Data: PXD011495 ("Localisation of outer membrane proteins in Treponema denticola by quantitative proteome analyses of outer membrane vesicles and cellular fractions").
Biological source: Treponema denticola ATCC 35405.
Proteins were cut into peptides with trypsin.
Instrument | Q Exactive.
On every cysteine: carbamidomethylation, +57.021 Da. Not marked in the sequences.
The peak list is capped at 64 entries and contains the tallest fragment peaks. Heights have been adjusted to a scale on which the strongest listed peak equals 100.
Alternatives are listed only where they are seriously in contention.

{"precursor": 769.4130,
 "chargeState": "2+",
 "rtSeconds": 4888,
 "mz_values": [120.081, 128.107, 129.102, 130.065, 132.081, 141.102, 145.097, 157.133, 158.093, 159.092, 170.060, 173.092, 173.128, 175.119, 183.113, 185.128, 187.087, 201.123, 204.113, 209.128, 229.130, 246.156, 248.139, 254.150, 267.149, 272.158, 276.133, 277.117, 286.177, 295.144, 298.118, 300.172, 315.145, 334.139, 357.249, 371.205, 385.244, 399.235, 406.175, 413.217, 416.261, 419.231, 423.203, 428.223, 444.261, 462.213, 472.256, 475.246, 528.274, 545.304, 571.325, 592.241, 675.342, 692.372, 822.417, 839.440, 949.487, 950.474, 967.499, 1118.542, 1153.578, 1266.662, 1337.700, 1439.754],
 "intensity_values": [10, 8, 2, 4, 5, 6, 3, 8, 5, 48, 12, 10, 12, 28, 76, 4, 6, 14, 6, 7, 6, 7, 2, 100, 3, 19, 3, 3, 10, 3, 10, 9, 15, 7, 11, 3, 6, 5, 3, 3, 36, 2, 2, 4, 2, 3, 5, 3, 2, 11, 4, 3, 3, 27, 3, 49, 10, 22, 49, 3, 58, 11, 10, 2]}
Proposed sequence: VTALWQFFEGLAR (very strong)
Chemical formula: C74H108N18O18; Calculated mass: 1536.8089 Da; Protein: Methyl-accepting chemotaxis protein (TDE_2549, Q73JZ0); Species: Treponema denticola
Ion assignments: [(254.150, "b3-H2O"), (183.113, "b2-H2O"), (1153.578, "y9"), (967.499, "y8"), (839.440, "y7"), (159.092, "imm W"), (416.261, "y4"), (175.119, "y1"), (692.372, "y6"), (950.474, "y8-NH3"), (272.158, "b3"), (315.145, "int WQ"), (201.123, "b2"), (173.128, "a2"), (357.249, "a4"), (1266.662, "y10"), (545.304, "y5"), (1337.700, "y11"), (173.092, "int TA"), (120.081, "imm F"), (286.177, "int TAL"), (949.487, "y8-H2O"), (300.172, "int LW"), (157.133, "int AL-CO"), (246.156, "y2"), (334.139, "int FEG"), (385.244, "b4"), (229.130, "y2-NH3"), (399.235, "y4-NH3"), (472.256, "int TALW"), (158.093, "y1-NH3"), (185.128, "int AL"), (571.325, "b5"), (276.133, "int QF"), (462.213, "int WQF"), (277.117, "int FE"), (145.097, "int TA-CO"), (371.205, "int ALW"), (267.149, "int FF-CO"), (822.417, "y7-NH3"), (295.144, "int FF"), (475.246, "y8-H2O^2+"), (675.342, "y6-NH3"), (248.139, "int QF-CO"), (423.203, "int QFF"), (528.274, "y5-NH3")]